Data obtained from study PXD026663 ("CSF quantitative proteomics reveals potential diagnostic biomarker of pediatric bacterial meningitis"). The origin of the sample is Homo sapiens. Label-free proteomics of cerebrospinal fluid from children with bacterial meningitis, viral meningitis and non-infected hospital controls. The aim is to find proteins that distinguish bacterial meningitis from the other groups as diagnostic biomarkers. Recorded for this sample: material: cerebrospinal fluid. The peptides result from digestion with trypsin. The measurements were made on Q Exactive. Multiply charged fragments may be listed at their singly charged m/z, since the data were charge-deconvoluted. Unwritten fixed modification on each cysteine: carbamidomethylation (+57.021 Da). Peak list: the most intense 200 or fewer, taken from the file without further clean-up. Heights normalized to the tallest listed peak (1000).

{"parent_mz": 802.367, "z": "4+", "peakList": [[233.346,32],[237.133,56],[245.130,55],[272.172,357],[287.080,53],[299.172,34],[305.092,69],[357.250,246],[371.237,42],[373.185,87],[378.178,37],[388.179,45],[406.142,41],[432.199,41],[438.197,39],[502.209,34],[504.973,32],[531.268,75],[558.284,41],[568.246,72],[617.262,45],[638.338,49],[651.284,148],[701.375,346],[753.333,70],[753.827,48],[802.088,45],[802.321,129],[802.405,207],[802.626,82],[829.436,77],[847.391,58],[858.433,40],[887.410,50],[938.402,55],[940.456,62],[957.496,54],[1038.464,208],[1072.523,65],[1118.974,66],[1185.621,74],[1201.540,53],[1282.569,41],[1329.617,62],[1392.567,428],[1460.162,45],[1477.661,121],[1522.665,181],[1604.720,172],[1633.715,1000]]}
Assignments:
- PF internal, 245.130
- y2+, 272.172
- QGL internal, 299.172
- y3+, 371.237
- QPF internal, 373.185
- b3+, 388.179
- y4+, 531.268
- b11++, 568.246
- y6+, 701.375
- b14++, 753.333
- y7+, 829.436
- b8+, 847.391
- y8-NH3+, 940.456
- y8+, 957.496
- y9+, 1072.523
- y10+, 1201.540
- y11+, 1329.617
- b13+, 1392.567
- b15+, 1633.715
Candidates:
1) ARCPPGAHACGPCLQPFQEDQQGLCVPR (99%)
Chemical formula: C133H208N44O41S4
Monoisotopic mass: 3205.4426 Da
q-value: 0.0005
Protein match: Neural proliferation differentiation and control protein 1 (NPDC1, Q9NQX5)
Species: Homo sapiens
Observed mass: 3205.439 Da